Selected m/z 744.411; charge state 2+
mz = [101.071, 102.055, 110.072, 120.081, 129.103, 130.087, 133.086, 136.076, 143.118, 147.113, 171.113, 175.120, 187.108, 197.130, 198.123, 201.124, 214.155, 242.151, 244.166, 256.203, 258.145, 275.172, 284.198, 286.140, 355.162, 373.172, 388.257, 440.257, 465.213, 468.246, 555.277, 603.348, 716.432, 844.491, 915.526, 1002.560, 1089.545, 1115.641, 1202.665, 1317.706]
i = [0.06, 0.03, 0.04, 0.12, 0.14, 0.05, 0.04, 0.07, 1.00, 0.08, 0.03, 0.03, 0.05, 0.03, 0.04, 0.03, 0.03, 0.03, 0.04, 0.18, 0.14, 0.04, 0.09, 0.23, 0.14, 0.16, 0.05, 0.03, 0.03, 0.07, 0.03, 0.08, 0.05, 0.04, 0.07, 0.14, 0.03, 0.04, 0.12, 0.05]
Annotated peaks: 147.113 is y1, 275.172 is y2, 388.257 is y3, 603.348 is y5, 716.432 is y6, 844.491 is y7, 915.526 is y8, 1002.560 is y9, 1115.641 is y10, 1317.706 is y12, 171.113 is b1, 286.140 is b2, 373.172 is b3, 129.103 is y1-H2O, 130.087 is y1-NH3, 355.162 is b3-H2O, 468.246 is b4-H2O, 555.277 is b5-H2O, 143.118 is a1, 258.145 is a2, 201.124 is int SL, 214.155 is int QL-CO, 242.151 is int QL, 101.071 is Imm-Q
Interpretation: (+57.02)-IDSLSAQLSQLQK - 0.85
Calculated monoisotopic mass: 1486.7991 Da | Explained intensity: 74% | Bond coverage: 11 of 12 | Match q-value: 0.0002 | Species: Homo sapiens

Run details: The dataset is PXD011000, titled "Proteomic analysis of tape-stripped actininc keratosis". The analysed material came from Homo sapiens. Tape-stripped stratum corneum; RapiGest extraction with sonication and heating, TCEP reduction, iodoacetamide alkylation, trypsin digestion, Oasis HLB desalting; label-free LC-MS/MS on Q Exactive. The sample: material: skin stratum corneum (tape strip); clinical group: actinic keratosis lesion. Protease: trypsin. Instrument used: Q Exactive. Fragmentation used: HCD.